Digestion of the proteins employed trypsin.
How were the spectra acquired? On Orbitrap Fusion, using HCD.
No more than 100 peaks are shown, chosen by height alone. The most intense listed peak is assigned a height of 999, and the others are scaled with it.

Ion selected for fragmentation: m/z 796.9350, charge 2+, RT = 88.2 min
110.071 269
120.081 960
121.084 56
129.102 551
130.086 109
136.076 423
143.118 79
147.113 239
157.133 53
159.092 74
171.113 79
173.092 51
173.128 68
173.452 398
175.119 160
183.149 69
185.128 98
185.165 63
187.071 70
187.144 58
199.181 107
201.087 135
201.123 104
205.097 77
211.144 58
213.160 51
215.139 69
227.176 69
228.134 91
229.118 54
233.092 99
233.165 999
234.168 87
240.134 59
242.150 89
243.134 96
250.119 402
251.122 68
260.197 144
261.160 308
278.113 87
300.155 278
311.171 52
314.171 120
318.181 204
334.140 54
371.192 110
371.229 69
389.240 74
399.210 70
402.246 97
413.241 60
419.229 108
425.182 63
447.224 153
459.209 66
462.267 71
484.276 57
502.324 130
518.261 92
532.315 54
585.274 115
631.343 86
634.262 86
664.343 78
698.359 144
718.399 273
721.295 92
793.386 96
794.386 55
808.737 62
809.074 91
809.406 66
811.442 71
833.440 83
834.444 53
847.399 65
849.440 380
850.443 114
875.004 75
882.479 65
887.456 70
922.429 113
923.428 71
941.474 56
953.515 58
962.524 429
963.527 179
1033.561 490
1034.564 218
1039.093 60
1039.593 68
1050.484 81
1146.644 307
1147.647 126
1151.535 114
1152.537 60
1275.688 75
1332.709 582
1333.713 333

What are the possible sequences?
FIGELALMSELELK [very strong]

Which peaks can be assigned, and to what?
147.113 y1 +K
260.197 y2 +L
389.240 y3 +E
502.324 y4 +L
718.399 y6 +SE
849.440 y7 +M
962.524 y8 +L
1033.561 y9 +A
1146.644 y10 +L
1275.688 y11 +E
1332.709 y12 +G
261.160 b2 +FI
318.181 b3 +G
447.224 b4 +E
631.343 b6 +LA
129.102 y1-H2O
130.086 y1-NH3
371.229 y3-H2O
233.165 a2
419.229 a4
143.118 internal IG-CO
157.133 internal LA-CO
171.113 internal IG
185.128 internal LA
187.071 internal GE
215.139 internal EL-CO
243.134 internal EL
300.155 internal IGE
314.171 internal ELA
371.192 internal GELA
413.241 internal IGEL
459.209 internal SELE
120.081 immonium F
121.084 immonium F isotope
234.168 a2 isotope
850.443 y7 isotope
963.527 y8 isotope
1034.564 y9 isotope
1147.647 y10 isotope
1333.713 y12 isotope

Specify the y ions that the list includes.
y1, y2, y3, y4, y6, y7, y8, y9, y10, y11 and y12.

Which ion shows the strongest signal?
Peak at m/z 233.165, assigned a2: the first 2 residues (FI), charge 1+, minus CO.

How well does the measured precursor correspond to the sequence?
Taking 796.9338 as the calculated m/z, the error equals +1.5 ppm.

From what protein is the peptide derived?
DNA-directed RNA polymerase subunit alpha (rpoA, A0AA86AP40, Sulfurospirillum multivorans), residues 274 to 287.